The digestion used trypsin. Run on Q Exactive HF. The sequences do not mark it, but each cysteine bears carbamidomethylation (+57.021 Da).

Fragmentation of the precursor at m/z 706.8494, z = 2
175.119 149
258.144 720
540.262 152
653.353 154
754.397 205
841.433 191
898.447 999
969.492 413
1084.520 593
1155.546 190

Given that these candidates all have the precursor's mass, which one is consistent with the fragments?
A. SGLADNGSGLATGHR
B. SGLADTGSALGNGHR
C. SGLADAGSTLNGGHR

C, that is, SGLADAGSTLNGGHR.

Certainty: secure
Interpreted peaks: y1 at 175.12 | b3 at 258.14 | y5 at 540.26 | y6 at 653.35 | y7 at 754.40 | y8 at 841.43 | y9 at 898.45 | y10 at 969.49 | y11 at 1084.52 | y12 at 1155.55